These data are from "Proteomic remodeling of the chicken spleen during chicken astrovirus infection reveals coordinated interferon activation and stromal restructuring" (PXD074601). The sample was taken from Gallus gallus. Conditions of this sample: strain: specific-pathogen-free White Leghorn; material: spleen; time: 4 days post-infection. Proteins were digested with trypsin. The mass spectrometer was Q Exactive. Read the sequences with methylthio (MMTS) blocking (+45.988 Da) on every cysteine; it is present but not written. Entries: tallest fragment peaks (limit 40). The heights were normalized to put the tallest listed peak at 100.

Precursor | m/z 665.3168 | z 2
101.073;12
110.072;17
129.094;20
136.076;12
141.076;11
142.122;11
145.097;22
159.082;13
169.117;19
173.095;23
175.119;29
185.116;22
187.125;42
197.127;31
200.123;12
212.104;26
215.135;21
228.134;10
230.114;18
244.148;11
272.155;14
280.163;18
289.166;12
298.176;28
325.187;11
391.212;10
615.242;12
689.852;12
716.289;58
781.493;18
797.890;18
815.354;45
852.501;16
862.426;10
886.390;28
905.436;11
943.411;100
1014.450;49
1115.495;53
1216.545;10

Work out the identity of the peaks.
136.076 [imm. Y]; 175.119 [y1]; 197.127 [b2-H2O]; 212.104 [int. TQ-H2O]; 228.134 [int. GAV]; 230.114 [int. TQ]; 298.176 [b3-H2O]; 615.242 [y4]; 716.289 [y5]; 815.354 [y6]; 886.390 [y7]; 943.411 [y8]; 1014.450 [y9]; 1115.495 [y10]; 1216.545 [y11]

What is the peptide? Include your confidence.
LTTAGAVTQCYR
Probability correct: 99%
Not ruled out: none